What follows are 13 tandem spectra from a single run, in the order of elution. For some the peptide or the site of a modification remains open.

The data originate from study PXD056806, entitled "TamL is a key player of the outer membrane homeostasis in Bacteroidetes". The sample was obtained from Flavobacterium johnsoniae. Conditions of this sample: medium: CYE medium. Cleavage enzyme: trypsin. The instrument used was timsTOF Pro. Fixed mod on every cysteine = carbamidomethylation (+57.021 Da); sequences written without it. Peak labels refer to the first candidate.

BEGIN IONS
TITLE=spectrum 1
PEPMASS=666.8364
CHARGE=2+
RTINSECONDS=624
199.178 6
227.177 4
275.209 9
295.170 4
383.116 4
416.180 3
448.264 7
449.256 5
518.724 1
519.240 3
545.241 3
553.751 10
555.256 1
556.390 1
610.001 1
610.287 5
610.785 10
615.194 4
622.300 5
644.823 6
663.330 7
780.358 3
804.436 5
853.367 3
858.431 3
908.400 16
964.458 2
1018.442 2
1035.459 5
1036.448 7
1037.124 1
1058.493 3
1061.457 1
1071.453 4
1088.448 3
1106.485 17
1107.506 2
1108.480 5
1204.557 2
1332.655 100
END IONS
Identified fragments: 275.21 [y2 +KK], 663.33 [y6], 1035.46 [y9 +QED], 1106.49 [y10 +A], 553.75 [y10(2+)], 610.29 [y11(2+) +L], 227.18 [b2 +LL], 1018.44 [y9-NH3], 545.24 [y10-NH3(2+)], 199.18 [a2], 1332.66 [p], 416.18 [internal DGDK]
Top candidate: LLAQEDTDGDKK
Probability: 90%
Measured neutral mass: 1331.658 Da

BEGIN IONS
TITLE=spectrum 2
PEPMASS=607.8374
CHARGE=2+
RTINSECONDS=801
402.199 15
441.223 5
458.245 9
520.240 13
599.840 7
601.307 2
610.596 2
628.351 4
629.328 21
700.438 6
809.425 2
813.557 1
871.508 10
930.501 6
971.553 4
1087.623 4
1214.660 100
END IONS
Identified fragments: 458.25 [y3 +PWR], 402.20 [b4], 629.33 [b6 +NI], 441.22 [y3-NH3], 1214.66 [p]
Top candidate: TGKDNIKPWR
Probability: 90%
Measured neutral mass: 1213.660 Da

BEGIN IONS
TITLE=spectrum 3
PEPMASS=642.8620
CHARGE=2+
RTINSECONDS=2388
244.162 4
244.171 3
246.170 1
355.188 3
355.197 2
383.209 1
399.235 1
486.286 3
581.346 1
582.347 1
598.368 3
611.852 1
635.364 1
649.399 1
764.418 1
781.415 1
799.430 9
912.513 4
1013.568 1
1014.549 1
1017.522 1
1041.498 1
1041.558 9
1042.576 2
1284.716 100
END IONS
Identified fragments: 244.16 [y2 +PK], 399.24 [b3 +RIE], 799.43 [b7], 912.51 [b8 +I], 1041.56 [b9 +E], 355.20 [y3-H2O], 781.42 [b7-H2O], 1013.57 [a9], 1284.72 [p]
Top candidate: RIEVVSDIEPK
Probability: 90%
Measured neutral mass: 1283.709 Da

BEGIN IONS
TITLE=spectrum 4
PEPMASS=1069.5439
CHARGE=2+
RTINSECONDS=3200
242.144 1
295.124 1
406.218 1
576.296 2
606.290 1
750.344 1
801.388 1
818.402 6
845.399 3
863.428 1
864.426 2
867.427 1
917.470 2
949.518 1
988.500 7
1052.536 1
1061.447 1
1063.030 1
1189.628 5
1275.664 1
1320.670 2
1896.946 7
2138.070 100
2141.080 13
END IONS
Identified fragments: 576.30 [y5], 818.40 [y7 +NQ], 917.47 [y8 +V], 988.50 [y9 +A], 1275.66 [y12 +SSL], 867.43 [y17(2+)], 1896.95 [y18 +Y], 606.29 [b5], 750.34 [b7 +GS], 863.43 [b8 +I], 1320.67 [b13], 801.39 [y7-NH3], 845.40 [b8-H2O], 2138.07 [p]
Top candidate: LQYNSGSISSLAVNQTEAQK
Probability: 90%
Measured neutral mass: 2137.073 Da

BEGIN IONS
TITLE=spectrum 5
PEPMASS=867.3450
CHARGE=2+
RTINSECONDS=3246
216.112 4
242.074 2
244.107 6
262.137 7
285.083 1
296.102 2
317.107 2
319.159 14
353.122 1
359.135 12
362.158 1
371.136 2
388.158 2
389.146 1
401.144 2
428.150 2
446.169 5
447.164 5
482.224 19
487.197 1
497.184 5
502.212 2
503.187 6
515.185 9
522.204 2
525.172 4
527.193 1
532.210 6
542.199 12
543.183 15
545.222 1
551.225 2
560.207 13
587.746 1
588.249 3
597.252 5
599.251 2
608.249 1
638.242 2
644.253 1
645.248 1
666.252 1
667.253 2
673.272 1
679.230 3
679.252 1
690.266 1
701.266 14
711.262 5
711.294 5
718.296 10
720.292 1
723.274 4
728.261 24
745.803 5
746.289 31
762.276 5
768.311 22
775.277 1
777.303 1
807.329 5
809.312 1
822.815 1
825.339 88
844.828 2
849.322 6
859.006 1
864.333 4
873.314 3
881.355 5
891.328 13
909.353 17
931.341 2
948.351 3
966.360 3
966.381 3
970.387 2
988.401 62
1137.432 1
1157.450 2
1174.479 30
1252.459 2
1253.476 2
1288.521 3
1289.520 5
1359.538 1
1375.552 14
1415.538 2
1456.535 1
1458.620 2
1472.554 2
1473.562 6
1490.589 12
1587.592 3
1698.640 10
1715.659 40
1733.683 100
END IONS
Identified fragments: 262.14 [y2 +DK], 319.16 [y3 +G], 482.22 [y4 +Y], 597.25 [y5 +D], 711.29 [y6 +N], 768.31 [y7 +G], 825.34 [y8 +G], 988.40 [y9 +Y], 1174.48 [y10 +W], 587.75 [y10(2+)], 1288.52 [y11 +N], 1375.55 [y12 +S], 1490.59 [y13 +D], 745.80 [y13(2+)], 244.11 [b2 +GW], 359.14 [b3 +D], 446.17 [b4 +S], 560.21 [b5 +N], 746.29 [b6 +W], 909.35 [b7 +Y], 966.38 [b8 +G], 1137.43 [b10 +GN], 1252.46 [b11 +D], 1415.54 [b12 +Y], 1472.55 [b13 +G], 1587.59 [b14 +D], 807.33 [y8-H2O], 970.39 [y9-H2O], 1157.45 [y10-NH3], 1473.56 [y13-NH3], 428.15 [b4-H2O], 542.20 [b5-H2O], 543.18 [b5-NH3], 891.33 [b7-H2O], 948.35 [b8-H2O], 216.11 [a2], 718.30 [a6], 881.36 [a7], 1733.68 [p], 317.11 [internal DSN], 371.14 [internal WDS-H2O], 389.15 [internal WDS], 503.19 [internal WDSN], 551.23 [internal SNWY]
Top candidate: GWDSNWYGGNDYGDK
Probability: 99%
Measured neutral mass: 1732.675 Da

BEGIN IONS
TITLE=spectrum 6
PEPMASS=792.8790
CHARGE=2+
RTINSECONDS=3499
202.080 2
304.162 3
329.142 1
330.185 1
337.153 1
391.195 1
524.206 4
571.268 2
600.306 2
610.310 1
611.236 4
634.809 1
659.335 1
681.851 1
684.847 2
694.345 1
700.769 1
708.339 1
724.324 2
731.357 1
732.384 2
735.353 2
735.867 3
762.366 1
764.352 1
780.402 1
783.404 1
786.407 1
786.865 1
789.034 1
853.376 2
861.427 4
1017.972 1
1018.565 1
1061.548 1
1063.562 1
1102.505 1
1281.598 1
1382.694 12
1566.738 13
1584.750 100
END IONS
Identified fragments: 304.16 [y2 +ER], 732.38 [y6], 861.43 [y7 +E], 1061.55 [y9 +SL], 1382.69 [y12 +PSH], 735.35 [y13(2+) +S], 524.21 [b5], 611.24 [b6 +S], 724.32 [b7 +L], 853.38 [b8 +E], 1281.60 [b12], 634.81 [y11-NH3(2+)], 1584.75 [p]
Top candidate: DSPSHSLESIIDER
Probability: 99%
Measured neutral mass: 1583.743 Da

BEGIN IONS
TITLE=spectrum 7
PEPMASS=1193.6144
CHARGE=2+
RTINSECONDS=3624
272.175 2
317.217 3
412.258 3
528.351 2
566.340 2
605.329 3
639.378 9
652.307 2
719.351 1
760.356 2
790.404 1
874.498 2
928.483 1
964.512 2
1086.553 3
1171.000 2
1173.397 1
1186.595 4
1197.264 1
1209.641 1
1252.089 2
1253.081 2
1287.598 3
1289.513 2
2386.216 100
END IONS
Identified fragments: 317.22 [y3 +VAK], 605.33 [y6 +SSN], 790.40 [y8 +AN], 412.26 [b4], 639.38 [b6 +NL], 1209.64 [b12], 964.51 [b10-NH3], 2386.22 [p]
Top candidate: LGQLNLPTSGDITTGQANSSNVAK
Probability: 90%
Measured neutral mass: 2385.214 Da

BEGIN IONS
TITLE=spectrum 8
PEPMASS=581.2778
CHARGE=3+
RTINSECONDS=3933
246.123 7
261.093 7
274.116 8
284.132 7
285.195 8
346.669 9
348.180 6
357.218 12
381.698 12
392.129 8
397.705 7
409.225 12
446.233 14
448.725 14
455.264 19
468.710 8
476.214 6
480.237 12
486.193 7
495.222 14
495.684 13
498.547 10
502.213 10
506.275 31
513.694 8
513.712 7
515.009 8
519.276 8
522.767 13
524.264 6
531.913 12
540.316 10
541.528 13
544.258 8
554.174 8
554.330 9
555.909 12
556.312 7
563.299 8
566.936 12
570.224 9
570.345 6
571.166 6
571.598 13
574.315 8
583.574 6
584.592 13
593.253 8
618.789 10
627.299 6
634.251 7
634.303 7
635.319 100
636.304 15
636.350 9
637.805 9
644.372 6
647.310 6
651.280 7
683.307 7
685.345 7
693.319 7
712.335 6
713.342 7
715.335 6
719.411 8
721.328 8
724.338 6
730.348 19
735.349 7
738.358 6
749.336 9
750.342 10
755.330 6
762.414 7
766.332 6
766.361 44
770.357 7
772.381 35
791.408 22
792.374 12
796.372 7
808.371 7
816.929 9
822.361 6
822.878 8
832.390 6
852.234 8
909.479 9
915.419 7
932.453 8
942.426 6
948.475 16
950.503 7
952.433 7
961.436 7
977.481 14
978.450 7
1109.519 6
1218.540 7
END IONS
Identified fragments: 506.28 [y4], 635.32 [y5 +E], 766.36 [y6 +M], 952.43 [y7 +W], 285.20 [b3 +VGK], 618.79 [b11(2+)], 357.22 [y3-H2O], 749.34 [y6-NH3], 685.35 [b7-H2O], 772.38 [b8-H2O], 1218.54 [b11-H2O], 392.13 [internal MEM], 476.21 [internal TTSW]
Top candidate: VGKTDTTSWMEMISR
Probability: 90%
Measured neutral mass: 1740.812 Da

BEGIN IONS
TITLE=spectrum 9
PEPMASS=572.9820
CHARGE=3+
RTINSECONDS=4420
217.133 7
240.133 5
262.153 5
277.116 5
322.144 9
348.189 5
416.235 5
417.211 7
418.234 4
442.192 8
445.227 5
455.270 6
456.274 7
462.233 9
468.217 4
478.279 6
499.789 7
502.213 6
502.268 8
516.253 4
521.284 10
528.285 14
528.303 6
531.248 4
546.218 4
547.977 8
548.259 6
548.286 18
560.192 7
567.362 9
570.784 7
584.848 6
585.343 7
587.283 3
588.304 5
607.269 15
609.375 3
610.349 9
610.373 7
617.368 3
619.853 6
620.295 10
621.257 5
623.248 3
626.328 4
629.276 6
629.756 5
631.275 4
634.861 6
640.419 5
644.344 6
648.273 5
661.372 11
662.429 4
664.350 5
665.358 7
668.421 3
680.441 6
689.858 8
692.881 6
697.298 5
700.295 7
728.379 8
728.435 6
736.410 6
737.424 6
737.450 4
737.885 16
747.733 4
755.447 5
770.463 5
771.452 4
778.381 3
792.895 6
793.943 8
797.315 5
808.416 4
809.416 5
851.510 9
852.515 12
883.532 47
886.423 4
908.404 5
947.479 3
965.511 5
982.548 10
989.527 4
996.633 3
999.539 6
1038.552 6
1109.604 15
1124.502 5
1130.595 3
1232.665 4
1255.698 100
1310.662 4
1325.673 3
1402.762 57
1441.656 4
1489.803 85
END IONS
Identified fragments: 770.46 [y6], 883.53 [y7 +I], 499.79 [y8(2+) +D], 528.30 [y9(2+) +G], 584.85 [y10(2+) +L], 1255.70 [y11 +S], 1402.76 [y12 +F], 1489.80 [y13 +S], 462.23 [b5], 947.48 [b10], 1038.55 [y9-NH3], 692.88 [y12-H2O(2+)], 736.41 [y13-H2O(2+)], 531.25 [b6-H2O], 644.34 [b7-H2O], 348.19 [internal LSF]
Top candidate: GGLSFSLGDIRIPEQK
Probability: 99%
Measured neutral mass: 1715.924 Da

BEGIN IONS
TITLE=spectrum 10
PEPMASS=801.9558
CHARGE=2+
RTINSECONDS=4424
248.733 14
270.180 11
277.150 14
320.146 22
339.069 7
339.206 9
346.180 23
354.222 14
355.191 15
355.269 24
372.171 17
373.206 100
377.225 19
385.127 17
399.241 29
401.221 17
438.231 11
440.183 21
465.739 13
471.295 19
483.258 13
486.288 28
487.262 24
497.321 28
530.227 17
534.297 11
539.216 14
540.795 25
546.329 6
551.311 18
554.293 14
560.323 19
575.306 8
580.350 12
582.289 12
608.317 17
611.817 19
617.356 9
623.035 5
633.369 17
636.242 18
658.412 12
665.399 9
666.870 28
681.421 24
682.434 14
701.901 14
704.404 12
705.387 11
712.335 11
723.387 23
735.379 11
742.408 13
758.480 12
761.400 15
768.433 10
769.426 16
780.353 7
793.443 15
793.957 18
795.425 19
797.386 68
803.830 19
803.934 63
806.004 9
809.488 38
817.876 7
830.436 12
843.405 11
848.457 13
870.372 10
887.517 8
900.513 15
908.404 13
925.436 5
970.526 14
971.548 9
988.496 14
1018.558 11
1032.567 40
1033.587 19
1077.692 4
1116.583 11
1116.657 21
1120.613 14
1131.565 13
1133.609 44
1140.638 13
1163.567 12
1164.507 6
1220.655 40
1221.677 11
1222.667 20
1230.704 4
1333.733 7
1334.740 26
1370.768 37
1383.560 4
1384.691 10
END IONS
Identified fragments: 373.21 [y3 +PEK], 486.29 [y4 +I], 633.37 [y5 +F], 704.40 [y6 +A], 1032.57 [y9 +NTI], 1133.61 [y10 +T], 1220.66 [y11 +S], 1333.73 [y12 +L], 270.18 [b3 +VVA], 1230.70 [b12], 355.19 [y3-H2O], 900.51 [y8-H2O], 1116.58 [y10-NH3], 768.43 [b8-H2O], 793.44 [p-NH3(2+)]
Top candidate: VVALSTNTIAFIPEK
Probability: 50%
Also possible: VVALSTNTLAFIPEK (50%)
Measured neutral mass: 1601.897 Da

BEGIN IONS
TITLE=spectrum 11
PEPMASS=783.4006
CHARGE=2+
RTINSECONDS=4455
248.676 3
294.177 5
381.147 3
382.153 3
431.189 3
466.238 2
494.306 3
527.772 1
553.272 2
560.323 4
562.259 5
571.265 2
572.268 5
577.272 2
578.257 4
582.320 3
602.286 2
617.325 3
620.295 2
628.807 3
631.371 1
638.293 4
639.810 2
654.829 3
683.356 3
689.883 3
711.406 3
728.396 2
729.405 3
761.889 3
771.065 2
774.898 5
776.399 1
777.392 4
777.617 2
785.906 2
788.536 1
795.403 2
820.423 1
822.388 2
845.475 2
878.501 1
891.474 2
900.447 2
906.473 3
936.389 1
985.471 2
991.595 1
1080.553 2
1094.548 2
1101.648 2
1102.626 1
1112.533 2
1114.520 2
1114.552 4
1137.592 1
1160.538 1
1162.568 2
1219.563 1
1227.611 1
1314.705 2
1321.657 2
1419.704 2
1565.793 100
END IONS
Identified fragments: 294.18 [y2 +FK], 494.31 [y4 +SL], 728.40 [y6 +FS], 1314.71 [y12], 381.15 [b3 +HNE], 638.29 [b6 +LGS], 985.47 [b9 +TVF], 1419.70 [b13], 527.77 [y10-H2O(2+)], 571.27 [b11-H2O(2+)], 774.90 [p-NH3(2+)], 1565.79 [p]
Top candidate: HNELGSTVFSSLFK
Probability: 90%
Measured neutral mass: 1564.787 Da

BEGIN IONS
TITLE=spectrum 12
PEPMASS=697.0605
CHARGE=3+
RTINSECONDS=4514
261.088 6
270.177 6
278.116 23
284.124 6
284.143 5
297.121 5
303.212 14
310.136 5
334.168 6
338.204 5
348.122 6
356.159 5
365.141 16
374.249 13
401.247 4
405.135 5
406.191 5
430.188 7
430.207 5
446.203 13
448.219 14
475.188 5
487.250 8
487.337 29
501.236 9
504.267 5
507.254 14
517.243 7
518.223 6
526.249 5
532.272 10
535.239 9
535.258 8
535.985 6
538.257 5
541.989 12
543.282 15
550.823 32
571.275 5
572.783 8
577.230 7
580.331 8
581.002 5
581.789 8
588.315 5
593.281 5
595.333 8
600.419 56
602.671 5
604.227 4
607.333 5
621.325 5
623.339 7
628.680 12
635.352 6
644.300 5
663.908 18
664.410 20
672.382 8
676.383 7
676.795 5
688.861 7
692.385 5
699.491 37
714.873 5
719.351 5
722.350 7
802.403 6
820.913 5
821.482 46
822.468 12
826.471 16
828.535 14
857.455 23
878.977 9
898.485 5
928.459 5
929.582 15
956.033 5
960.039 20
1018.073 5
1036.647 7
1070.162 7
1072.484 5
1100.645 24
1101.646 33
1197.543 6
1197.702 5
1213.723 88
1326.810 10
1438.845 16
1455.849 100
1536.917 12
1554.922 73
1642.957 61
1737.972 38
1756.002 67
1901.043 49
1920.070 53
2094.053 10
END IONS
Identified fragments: 303.21 [y2 +KR], 374.25 [y3 +A], 487.34 [y4 +L], 600.42 [y5 +I], 699.49 [y6 +V], 828.54 [y7 +E], 929.58 [y8 +T], 1100.65 [y10 +GN], 550.82 [y10(2+)], 1213.72 [y11 +L], 1326.81 [y12 +L], 663.91 [y12(2+)], 1455.85 [y13 +E], 1554.92 [y14 +V], 821.48 [y15(2+) +S], 1756.00 [y16 +N], 960.04 [y17(2+) +Y], 448.22 [b4], 535.26 [b5 +S], 1438.85 [y13-NH3], 1536.92 [y14-H2O], 1737.97 [y16-H2O], 1901.04 [y17-H2O], 430.21 [b4-H2O], 517.24 [b5-H2O], 518.22 [b5-NH3], 507.25 [a5], 278.12 [internal YN], 664.41 [y12(2+)+i]
Top candidate: GLYNSVELLGNTEVILAKR
Probability: 99%
Measured neutral mass: 2088.160 Da

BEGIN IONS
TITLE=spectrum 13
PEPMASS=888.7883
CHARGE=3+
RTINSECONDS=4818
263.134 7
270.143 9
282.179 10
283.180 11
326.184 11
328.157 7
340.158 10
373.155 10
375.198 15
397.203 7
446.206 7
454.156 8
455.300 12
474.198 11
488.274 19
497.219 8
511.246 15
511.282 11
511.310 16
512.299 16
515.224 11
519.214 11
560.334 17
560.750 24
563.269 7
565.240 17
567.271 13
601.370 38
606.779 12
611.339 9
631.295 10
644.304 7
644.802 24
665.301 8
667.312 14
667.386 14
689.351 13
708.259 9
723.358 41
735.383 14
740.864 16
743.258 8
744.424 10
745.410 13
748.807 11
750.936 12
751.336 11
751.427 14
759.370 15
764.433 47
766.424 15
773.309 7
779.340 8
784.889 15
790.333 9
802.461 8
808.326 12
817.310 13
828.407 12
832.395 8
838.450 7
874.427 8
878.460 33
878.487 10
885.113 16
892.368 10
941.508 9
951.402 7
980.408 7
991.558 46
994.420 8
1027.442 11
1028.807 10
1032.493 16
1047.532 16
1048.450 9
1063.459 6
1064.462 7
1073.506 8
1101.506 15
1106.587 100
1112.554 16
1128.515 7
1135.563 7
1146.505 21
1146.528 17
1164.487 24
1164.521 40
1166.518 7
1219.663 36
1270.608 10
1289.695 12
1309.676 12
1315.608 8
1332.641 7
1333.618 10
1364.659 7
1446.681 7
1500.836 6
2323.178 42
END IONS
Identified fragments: 375.20 [y3 +AER], 488.27 [y4 +L], 601.37 [y5 +I], 764.43 [y6 +Y], 878.46 [y7 +N], 991.56 [y8 +I], 1106.59 [y9 +D], 1219.66 [y10 +I], 1500.84 [y13 +PAI], 750.94 [y13(2+)], 790.33 [b8], 1063.46 [b11 +TTA], 1164.52 [b12 +T], 878.49 [y16-H2O(2+)], 773.31 [b8-NH3], 1146.51 [b12-H2O], 1315.61 [b14-NH3], 270.14 [internal ATP], 282.18 [internal PAI], 1064.46 [b11+i]
Top candidate: IADNSAAM(+15.99)TTATPAIIDINYILAER
Probability: 90%
Measured neutral mass: 2663.343 Da